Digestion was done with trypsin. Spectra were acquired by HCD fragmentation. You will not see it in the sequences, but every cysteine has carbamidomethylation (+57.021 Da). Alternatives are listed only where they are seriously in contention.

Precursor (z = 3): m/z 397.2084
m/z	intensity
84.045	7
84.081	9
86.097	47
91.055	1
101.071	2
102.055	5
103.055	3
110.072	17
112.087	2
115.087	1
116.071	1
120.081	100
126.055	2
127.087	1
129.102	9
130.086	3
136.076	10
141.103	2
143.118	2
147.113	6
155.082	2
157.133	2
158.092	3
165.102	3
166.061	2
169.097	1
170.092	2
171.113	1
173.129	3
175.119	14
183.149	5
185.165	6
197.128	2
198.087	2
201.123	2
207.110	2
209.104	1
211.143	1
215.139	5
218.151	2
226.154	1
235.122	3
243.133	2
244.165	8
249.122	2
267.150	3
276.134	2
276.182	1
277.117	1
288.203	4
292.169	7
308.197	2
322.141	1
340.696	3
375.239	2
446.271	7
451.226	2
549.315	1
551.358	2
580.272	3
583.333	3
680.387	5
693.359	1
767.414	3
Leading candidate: FFQSPHASLR, probability 99%
Modified residues: none; Calculated mass: 1188.6040 Da; Cleavages seen: 7 of 9; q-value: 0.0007; Precursor neutral mass: 1188.603 Da; Residues whose order the peaks leave open: F1-Q3
Explained peaks: y1 (175.12) | y2 (288.20) | y3 (375.24) | y4 (446.27) | y5 (583.33) | y5^2 (292.17) | y6 (680.39) | y6^2 (340.70) | y7 (767.41) | y1-NH3 (158.09) | a2 (267.15) | SL-CO internal (173.13) | SL internal (201.12) | HA internal (209.10) | FQ internal (276.13) | imm(Q-NH3) (84.05) | imm(L/I) (86.10) | imm(Q) (101.07) | imm(H) (110.07) | imm(R-NH3) (112.09) | imm(F) (120.08)